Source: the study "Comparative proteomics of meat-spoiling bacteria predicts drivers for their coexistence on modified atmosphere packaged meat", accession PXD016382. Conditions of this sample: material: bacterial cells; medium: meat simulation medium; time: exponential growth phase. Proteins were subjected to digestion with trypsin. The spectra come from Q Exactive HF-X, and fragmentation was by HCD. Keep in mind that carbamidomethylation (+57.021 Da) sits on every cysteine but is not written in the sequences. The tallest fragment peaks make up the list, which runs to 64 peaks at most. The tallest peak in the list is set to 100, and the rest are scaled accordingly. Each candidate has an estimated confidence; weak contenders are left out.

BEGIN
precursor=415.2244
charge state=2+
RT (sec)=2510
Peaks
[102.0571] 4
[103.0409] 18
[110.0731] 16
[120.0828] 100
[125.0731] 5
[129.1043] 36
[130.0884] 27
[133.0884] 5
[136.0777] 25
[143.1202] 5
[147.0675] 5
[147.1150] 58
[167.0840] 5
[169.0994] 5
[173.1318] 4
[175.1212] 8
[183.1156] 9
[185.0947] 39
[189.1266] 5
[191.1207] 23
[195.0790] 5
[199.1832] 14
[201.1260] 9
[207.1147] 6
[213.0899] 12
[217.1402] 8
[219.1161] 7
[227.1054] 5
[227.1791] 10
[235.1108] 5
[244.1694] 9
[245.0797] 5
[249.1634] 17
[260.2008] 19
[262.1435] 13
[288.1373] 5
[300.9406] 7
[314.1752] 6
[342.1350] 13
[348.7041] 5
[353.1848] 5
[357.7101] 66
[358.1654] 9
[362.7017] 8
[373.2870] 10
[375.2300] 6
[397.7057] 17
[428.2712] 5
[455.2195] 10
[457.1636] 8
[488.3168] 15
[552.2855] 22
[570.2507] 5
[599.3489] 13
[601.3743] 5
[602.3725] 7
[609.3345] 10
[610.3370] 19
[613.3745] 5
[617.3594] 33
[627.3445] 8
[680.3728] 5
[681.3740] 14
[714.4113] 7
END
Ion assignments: 147.1150 y1 +K; 260.2008 y2 +L; 373.2870 y3 +L; 488.3168 y4 +D; 617.3594 y5 +E; 714.4113 y6 +P; 357.7101 y6++; 213.0899 b2 +DP; 342.1350 b3 +E; 457.1636 b4 +D; 570.2507 b5 +L; 129.1043 y1-H2O; 130.0884 y1-NH3; 599.3489 y5-H2O; 348.7041 y6-H2O++; 195.0790 b2-H2O; 185.0947 a2; 358.1654 internal-EDL; 455.2195 internal-PEDL; 102.0571 immonium E
Sequences that fit:
1. DPEDLLK (confidence 99%)
Modified residues: none; Molecular formula: C36H60N8O14; Explained intensity: 44%; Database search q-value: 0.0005; Protein match: GTPase HflX (hflX, A0AAW8RAT5); Location: 341-347